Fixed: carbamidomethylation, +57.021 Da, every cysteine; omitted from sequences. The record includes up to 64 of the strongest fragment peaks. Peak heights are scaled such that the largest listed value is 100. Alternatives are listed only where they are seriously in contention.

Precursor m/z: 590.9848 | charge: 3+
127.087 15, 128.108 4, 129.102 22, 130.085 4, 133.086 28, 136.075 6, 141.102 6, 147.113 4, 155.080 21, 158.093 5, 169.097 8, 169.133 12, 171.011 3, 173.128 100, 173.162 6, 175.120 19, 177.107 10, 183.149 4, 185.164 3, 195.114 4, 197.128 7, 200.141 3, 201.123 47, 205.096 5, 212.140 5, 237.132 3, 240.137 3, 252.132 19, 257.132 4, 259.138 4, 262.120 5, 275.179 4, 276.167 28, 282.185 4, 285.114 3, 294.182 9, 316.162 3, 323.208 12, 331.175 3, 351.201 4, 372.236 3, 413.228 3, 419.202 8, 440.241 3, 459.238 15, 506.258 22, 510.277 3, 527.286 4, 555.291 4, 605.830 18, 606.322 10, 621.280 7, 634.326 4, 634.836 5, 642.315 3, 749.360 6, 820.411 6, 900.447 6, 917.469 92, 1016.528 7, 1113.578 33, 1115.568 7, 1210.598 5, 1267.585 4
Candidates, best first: {"SLVGFGPPVPAKDTETR": "99%"}
PTMs: none | Mass error: +0.8 ppm | Intensity explained: 73% | Backbone bonds with an ion: 11 of 16 | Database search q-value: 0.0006 | Precursor neutral mass: 1769.933 Da
Identified fragments:
127.087 15 int(GP-28), 128.108 4 unknown, 129.102 22 unknown, 130.085 4 unknown, 133.086 28 unknown, 136.075 6 unknown, 141.102 6 int(PA-28), 147.113 4 unknown, 155.080 21 int(GP), 158.093 5 y1-17, 169.097 8 int(PA), 169.133 12 int(PV-28), 171.011 3 unknown, 173.128 100 a2, 173.162 6 unknown, 175.120 19 y1, 177.107 10 unknown, 183.149 4 unknown, 185.164 3 unknown, 195.114 4 int(PP), 197.128 7 int(PV), 200.141 3 int(AK), 201.123 47 b2, 205.096 5 int(GF), 212.140 5 unknown, 237.132 3 unknown, 240.137 3 unknown, 252.132 19 int(GPP), 257.132 4 unknown, 259.138 4 y2-17, 262.120 5 int(GFG), 275.179 4 unknown, 276.167 28 y2, 282.185 4 b3-18, 285.114 3 unknown, 294.182 9 int(PPV), 316.162 3 unknown, 323.208 12 unknown, 331.175 3 unknown, 351.201 4 int(GPPV), 372.236 3 unknown, 413.228 3 unknown, 419.202 8 unknown, 440.241 3 unknown, 459.238 15 y8^2, 506.258 22 y4, 510.277 3 unknown, 527.286 4 unknown, 555.291 4 unknown, 605.830 18 y11^2, 606.322 10 unknown, 621.280 7 y5, 634.326 4 y12^2, 634.836 5 unknown, 642.315 3 unknown, 749.360 6 unknown, 820.411 6 y7, 900.447 6 y8-17, 917.469 92 y8, 1016.528 7 y9, 1113.578 33 y10, 1115.568 7 unknown, 1210.598 5 unknown, 1267.585 4 unknown

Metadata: Source species: Mus musculus. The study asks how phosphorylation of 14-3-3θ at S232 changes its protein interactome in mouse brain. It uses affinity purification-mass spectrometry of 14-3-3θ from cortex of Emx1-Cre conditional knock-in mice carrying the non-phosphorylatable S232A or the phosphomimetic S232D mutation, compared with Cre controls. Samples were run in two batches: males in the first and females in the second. Experimental condition: material: cerebral cortex; genotype: Cre control; sex: female; time: 3 months of age; extract: anti-14-3-3θ immunoprecipitation. For digestion, trypsin was used. Mass spectrometer LTQ Orbitrap Velos, fragmentation HCD.